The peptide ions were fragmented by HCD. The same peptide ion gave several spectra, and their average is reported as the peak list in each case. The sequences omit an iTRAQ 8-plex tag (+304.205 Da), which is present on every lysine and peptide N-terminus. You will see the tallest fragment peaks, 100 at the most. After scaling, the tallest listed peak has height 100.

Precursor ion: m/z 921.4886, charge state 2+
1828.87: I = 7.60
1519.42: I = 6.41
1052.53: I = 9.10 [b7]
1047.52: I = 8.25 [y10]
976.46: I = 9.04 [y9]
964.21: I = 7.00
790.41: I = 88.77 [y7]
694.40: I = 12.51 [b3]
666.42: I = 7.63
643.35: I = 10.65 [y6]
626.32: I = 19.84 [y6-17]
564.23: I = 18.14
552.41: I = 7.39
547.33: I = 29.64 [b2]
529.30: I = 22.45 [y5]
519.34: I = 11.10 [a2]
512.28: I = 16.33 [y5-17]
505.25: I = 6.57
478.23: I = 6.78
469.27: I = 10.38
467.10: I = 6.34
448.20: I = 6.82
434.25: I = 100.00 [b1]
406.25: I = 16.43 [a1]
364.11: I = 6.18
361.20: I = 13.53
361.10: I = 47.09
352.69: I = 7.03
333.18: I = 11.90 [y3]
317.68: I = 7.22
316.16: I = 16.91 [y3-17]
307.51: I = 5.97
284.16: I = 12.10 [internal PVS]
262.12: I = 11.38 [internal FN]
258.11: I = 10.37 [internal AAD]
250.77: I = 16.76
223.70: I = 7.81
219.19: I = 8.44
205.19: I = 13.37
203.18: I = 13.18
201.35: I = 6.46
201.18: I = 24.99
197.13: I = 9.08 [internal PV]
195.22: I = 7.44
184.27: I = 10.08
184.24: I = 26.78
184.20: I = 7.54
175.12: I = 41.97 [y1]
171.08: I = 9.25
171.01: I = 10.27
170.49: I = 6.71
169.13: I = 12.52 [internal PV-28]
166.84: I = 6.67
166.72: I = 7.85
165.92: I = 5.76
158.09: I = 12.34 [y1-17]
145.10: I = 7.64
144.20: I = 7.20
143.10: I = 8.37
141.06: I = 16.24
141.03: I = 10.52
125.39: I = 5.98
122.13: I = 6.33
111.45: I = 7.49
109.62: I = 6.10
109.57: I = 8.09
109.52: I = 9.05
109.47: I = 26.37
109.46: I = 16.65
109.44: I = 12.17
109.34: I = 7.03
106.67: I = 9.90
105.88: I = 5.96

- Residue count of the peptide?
  14 residues in total.

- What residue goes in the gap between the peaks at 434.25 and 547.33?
  gap=113.08; residue=leucine or isoleucine (L/I); residue mass=113.08

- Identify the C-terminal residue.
  Arginine [R].

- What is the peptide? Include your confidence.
  ELFTAADFNPVSAR
Probability correct: 99%

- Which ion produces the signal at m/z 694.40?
  That peak, m/z 694.40, is b3: the first 3 residues (ELF), charge 1+.

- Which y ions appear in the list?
  y1, y3, y5, y6, y7, y9 and y10.